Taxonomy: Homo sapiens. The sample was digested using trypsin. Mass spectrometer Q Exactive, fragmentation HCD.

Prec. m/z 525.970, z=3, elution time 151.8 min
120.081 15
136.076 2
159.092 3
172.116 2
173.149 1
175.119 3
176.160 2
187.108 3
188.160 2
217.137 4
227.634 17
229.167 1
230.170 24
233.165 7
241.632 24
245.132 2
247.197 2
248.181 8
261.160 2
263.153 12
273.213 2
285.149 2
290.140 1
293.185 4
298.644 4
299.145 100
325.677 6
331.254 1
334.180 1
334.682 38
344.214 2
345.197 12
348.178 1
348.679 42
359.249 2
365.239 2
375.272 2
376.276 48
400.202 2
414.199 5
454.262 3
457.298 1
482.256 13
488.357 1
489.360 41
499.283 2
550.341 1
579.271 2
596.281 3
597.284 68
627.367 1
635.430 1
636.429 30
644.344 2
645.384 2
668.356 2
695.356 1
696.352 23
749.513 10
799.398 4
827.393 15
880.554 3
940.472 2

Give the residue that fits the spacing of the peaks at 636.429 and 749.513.
Peak-to-peak difference 113.084; matches leucine or isoleucine (L/I), residue mass 113.084.

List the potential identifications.
(tmt)-DHDVMLFLK(tmt), probability 0.99

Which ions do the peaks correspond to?
immonium F = 120.081 | int. ML-CO = 217.137 | tag ion = 230.170 | int. LF-CO = 233.165 | b2++ = 241.632 | int. ML = 245.132 | int. LF = 261.160 | b3-H2O++ = 290.140 | b3++ = 299.145 | b1 = 345.197 | b4++ = 348.679 | y1-NH3 = 359.249 | y1 = 376.276 | b5++ = 414.199 | a2 = 454.262 | b2 = 482.256 | y2 = 489.360 | b3-H2O = 579.271 | b3 = 597.284 | y3 = 636.429 | a4 = 668.356 | b4 = 696.352 | y4 = 749.513 | a5 = 799.398 | b5 = 827.393 | y5 = 880.554 | b6 = 940.472